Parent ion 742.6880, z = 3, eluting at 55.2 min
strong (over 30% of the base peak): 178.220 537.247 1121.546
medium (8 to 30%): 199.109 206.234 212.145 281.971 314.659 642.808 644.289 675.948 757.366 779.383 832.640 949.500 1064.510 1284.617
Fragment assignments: y11 (1284.617), y11²⁺ (642.808), b9²⁺ (537.247)
Best match: ELRETNAQMSRM[Oxidation]TEELSGK
Confidence in the match: 0.30
Could also be: ELRETNAQM[Oxidation]SRMTEELSGK [0.30]
The peaks do not settle the modification site.
Neutral mass: 2225.042 Da

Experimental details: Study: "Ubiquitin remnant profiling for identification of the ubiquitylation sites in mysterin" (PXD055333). Sample from Homo sapiens. The sample: strain: HEK293T; material: cells; genotype: mysterin RING finger mutant (H4014N) overexpression; extract: K-ε-GG ubiquitin remnant peptide enrichment. Digestion protease: trypsin. Mass spectrometer Orbitrap Fusion Lumos, fragmentation HCD.